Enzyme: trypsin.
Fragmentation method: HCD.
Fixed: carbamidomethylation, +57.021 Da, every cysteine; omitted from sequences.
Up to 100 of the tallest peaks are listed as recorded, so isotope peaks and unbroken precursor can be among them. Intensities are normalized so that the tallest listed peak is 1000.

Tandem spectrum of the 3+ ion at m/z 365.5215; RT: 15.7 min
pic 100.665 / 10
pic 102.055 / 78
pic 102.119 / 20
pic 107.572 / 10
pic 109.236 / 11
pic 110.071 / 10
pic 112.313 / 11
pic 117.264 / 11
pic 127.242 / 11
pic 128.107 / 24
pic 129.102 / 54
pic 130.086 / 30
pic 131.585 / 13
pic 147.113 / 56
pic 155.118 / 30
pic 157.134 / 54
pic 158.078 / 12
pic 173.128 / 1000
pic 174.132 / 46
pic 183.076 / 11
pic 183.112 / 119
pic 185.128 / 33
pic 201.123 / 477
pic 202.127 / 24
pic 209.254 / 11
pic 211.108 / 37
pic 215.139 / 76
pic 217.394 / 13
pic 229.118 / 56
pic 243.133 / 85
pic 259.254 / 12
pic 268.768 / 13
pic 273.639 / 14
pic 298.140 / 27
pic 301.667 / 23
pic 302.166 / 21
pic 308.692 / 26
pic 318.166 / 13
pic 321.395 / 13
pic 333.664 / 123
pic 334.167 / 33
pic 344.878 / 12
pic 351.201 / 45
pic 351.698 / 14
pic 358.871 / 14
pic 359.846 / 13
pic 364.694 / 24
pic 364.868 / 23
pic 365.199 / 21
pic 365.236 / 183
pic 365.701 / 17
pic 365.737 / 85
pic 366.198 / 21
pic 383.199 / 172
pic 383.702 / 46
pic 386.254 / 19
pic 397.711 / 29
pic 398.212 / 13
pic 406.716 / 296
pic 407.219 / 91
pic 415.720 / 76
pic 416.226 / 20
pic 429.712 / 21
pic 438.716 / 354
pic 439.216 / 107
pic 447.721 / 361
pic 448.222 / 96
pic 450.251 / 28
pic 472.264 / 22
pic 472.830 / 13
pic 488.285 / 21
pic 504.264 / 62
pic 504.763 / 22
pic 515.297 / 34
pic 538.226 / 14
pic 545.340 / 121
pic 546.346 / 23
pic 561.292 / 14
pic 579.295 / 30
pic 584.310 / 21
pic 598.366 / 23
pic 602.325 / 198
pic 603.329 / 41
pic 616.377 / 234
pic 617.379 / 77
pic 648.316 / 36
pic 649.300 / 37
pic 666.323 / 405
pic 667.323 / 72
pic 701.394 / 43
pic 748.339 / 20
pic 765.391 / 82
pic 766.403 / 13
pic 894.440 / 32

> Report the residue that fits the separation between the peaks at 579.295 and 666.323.
The gap equals 87.028 and corresponds to serine (S), which has a residue mass of 87.032.

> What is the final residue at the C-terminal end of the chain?
Lysine, symbol K.

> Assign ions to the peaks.
147.113 y1 +K, 450.251 y3 +RM[Oxidation], 579.295 y4 +E, 666.323 y5 +S, 333.664 y5++, 765.391 y6 +V, 383.199 y6++, 894.440 y7 +E, 447.721 y7++, 504.264 y8++ +L, 201.123 b2 +SL, 129.102 y1-H2O, 130.086 y1-NH3, 515.297 y4-CH4SO, 602.325 y5-CH4SO, 648.316 y5-H2O, 649.300 y5-NH3, 301.667 y5-CH4SO++, 701.394 y6-CH4SO, 351.201 y6-CH4SO++, 415.720 y7-CH4SO++, 438.716 y7-H2O++, 472.264 y8-CH4SO++, 183.112 b2-H2O, 173.128 a2, 359.846 precursor-NH3+++, 211.108 internal-EV-H2O, 215.139 internal-LE-CO, 229.118 internal-EV, 243.133 internal-LE, 102.055 immonium E, 174.132 a2 isotope, 202.127 b2 isotope, 334.167 y5++ isotope, 383.702 y6++ isotope, 416.226 y7-CH4SO++ isotope, 439.216 y7-H2O++ isotope, 448.222 y7++ isotope, 504.763 y8++ isotope, 603.329 y5-CH4SO isotope, 667.323 y5 isotope

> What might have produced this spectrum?
1. SLEVSERM[Oxidation]K - 99%